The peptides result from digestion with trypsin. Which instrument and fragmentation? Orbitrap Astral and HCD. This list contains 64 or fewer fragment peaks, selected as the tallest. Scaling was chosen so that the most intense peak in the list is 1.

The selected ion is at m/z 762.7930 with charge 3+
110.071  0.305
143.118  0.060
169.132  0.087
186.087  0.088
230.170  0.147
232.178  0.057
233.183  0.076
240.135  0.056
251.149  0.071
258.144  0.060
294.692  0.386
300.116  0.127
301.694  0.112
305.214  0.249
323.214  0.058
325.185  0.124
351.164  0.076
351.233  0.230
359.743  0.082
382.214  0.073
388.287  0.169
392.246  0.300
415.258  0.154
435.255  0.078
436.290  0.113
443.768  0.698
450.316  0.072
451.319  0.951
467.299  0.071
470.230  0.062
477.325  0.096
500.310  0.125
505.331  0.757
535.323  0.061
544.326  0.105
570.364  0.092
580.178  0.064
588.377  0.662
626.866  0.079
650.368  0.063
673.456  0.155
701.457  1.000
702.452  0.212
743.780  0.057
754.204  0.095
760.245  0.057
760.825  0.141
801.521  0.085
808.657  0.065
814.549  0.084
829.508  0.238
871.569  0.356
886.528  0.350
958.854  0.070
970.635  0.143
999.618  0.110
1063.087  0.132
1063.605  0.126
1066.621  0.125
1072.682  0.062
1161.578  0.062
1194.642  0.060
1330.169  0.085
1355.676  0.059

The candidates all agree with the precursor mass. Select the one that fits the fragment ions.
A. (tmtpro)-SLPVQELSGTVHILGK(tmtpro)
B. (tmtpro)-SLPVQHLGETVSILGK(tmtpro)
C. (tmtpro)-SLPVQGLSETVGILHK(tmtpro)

Answer: C
Match counts for b and y ions: 8 for A, 5 for B and 14 for C.

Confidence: 0.99
Explained peaks: [(110.07, "immonium H"), (186.09, "int QG"), (240.14, "int GLS-H2O"), (251.15, "int LH"), (258.14, "int GLS"), (294.69, "y2^2"), (305.21, "intact tag"), (325.19, "int PVQ"), (351.23, "y3^2"), (392.25, "b1"), (436.29, "y5^2"), (451.32, "y1"), (505.33, "b2"), (570.36, "y2-H2O"), (588.38, "y2"), (673.46, "a4"), (701.46, "b4"), (814.55, "y4"), (829.51, "b5"), (871.57, "y5"), (886.53, "b6"), (970.64, "y6"), (999.62, "b7")]